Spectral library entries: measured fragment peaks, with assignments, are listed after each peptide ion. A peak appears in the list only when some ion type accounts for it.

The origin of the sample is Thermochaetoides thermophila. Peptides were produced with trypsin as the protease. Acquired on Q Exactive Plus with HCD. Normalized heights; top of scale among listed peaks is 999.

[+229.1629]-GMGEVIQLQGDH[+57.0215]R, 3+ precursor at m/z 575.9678
110.071 65 imm H
175.119 62 y1+
185.103 35 y2++
230.170 78 intact tag
242.149 67 IQ internal
326.642 48 y5-NH3++
369.198 529 y2+
418.231 35 b2+
447.214 59 y7-NH3++
475.253 67 b3+
541.247 174 y4+
604.295 829 b4+
651.294 37 y5-H2O+
652.280 67 y5-NH3+
669.305 295 y5+
675.369 176 a5+
703.363 999 b5+
782.389 329 y6+
788.452 36 a6+
816.448 330 b6+
893.422 156 y7-NH3+
910.448 234 y7+
944.506 159 b7+
1023.531 47 y8+
Confidence in the match: fairly high, 90%

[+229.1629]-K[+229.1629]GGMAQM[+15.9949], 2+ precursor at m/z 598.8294
166.053 24 y1+
230.170 23 intact tag
276.100 11 y2-H2O+
277.085 11 y2-NH3+
416.758 41 b4++
452.277 62 b5++
516.306 170 b6++
566.830 999 prec-CH4SO++
587.427 16 b1+
589.824 79 prec-H2O++
804.517 14 a4+
832.511 29 b4+
1031.608 15 b6+
Confidence in the match: fairly high, 95%